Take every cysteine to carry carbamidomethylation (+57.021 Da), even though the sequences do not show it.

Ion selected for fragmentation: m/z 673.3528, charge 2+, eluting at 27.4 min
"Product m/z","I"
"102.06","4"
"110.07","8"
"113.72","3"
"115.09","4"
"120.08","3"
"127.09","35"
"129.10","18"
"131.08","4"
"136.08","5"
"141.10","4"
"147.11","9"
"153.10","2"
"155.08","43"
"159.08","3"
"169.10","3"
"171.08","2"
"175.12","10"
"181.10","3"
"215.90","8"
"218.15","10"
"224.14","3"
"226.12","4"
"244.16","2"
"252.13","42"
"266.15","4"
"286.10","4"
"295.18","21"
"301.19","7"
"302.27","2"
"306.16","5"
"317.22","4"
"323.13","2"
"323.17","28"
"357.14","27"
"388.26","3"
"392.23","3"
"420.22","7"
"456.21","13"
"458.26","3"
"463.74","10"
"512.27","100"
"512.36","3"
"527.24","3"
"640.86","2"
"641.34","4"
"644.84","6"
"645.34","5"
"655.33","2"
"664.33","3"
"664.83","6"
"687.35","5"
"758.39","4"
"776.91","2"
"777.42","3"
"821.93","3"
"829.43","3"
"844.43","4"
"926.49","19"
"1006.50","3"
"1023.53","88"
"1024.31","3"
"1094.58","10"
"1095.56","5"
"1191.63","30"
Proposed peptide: GPPAPPAAGQQQAR
P(correct): 99%
Mods: none
Elemental formula: C57H92N20O18
Theoretical neutral mass: 1344.6898 Da
Matched intensity: 71%
Backbone bonds with an ion: 10 of 13
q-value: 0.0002
From protein: SH3 domain-containing protein (Esi_0145_0034, D8LF98)
Species: Ectocarpus siliculosus
Precursor neutral mass: 1344.691 Da
Ion assignments:
- y1, 175.12
- y6, 687.35
- y7, 758.39
- y8, 829.43
- y9, 926.49
- y9 2+, 463.74
- y10, 1023.53
- y10 2+, 512.27
- y11, 1094.58
- y12, 1191.63
- y13 2+, 644.84
- b2, 155.08
- b3, 252.13
- b4, 323.17
- b5, 420.22
- b10, 844.43
- y10-NH3, 1006.50
- b8-H2O, 641.34
- a2, 127.09
- a3, 224.14
- a4, 295.18
- a5, 392.23
- internal-PA-CO, 141.10
- internal-PA, 169.10
- internal-PPA, 266.15

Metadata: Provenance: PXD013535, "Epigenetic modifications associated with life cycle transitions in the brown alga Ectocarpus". The origin of the sample is Ectocarpus siliculosus. Recorded for this sample: strain: Ec32; material: histones from isolated nuclei; extract: acid-extracted histones, SDS-PAGE gel band, protease digest. The peptides come from proteins digested with trypsin. MS/MS on Q Exactive HF-X, fragmentation by HCD.